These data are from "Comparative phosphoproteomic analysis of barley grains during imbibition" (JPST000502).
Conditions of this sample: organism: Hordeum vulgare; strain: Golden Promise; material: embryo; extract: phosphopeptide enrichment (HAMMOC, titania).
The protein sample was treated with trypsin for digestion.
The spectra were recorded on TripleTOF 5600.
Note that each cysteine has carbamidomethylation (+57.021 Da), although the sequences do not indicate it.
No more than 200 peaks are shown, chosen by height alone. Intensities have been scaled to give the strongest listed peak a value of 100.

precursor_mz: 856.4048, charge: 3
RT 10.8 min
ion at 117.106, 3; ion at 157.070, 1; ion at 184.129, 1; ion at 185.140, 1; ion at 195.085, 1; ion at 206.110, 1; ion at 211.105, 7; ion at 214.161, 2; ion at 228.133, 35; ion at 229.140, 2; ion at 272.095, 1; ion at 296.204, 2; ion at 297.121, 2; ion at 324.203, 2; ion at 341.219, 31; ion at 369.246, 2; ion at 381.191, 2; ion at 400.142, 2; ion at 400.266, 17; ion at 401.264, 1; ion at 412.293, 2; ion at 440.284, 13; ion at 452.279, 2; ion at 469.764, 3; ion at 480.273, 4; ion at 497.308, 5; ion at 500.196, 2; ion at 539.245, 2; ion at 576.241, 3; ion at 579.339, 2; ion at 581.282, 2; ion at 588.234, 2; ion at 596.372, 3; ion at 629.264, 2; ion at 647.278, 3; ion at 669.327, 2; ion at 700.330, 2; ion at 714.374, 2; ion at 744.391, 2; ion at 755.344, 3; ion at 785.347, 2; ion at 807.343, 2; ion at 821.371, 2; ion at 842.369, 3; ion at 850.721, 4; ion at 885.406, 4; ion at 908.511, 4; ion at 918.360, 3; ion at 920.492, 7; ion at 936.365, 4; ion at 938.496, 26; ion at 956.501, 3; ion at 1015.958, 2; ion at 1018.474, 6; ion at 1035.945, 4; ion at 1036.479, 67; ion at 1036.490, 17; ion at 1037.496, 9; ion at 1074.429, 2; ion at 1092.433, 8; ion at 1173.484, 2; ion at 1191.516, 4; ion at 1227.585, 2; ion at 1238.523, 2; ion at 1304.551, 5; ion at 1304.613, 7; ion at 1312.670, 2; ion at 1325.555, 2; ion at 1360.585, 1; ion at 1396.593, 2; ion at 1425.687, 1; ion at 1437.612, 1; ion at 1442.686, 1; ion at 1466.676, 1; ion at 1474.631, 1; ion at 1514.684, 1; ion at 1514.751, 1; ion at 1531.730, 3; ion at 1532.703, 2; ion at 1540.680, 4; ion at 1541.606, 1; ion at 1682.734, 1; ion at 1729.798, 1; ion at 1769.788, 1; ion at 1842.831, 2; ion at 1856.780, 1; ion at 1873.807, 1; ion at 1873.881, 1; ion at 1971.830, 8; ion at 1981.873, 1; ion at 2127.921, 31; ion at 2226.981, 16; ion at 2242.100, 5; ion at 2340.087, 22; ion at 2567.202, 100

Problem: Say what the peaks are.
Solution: 2567.202 p | 1036.479 y_9 | 228.133 b_2 | 341.219 b_3 | 2127.921 y_22 | 938.496 b_10-H2O | 2340.087 y_24 | 400.266 y_3 | 2226.981 y_23 | 440.284 b_4 | 1971.830 y_20 | 211.105 b_2-NH3 | 1018.474 y_9-H2O | 497.308 b_5 | 2242.100 y_24-H3PO4 | 480.273 b_5-NH3 | 1035.945 y_21++ | 885.406 y_18++ | 1540.680 y_15 | 850.721 p-NH3+++ | 596.372 b_6 | 1531.730 b_17 | 755.344 y_6 | 469.764 y_9-H3PO4++ | 842.369 y_7 | 956.501 b_10 | 579.339 b_6-NH3 | 581.282 y_4 | 1396.593 y_13 | 369.246 int LVGV | 412.293 a_4 | 1227.585 y_12-H3PO4 | 744.391 y_7-H3PO4 | 1238.523 y_11 | 1325.555 y_12 | 1514.684 b_17-NH3 | 1682.734 y_17 | 1442.686 y_15-H3PO4 | 1769.788 y_18 | 1856.780 y_19 | 1873.881 y_20-H3PO4

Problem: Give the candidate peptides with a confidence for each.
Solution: VQLVGVDSSAAGSASSDPPSSST[+79.9663]PRK, highly likely

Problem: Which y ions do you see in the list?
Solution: y3, y4, y6, y7, y9, y11, y12, y13, y15, y17, y18, y19, y20, y21, y22, y23 and y24.

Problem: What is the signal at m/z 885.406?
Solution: The ion observed at m/z 885.406 is y_18++. It represents the last 18 residues (SAAGSASSDPPSSSTPRK), charge 2+.

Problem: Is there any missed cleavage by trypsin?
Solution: Count: 1. Location: after R25.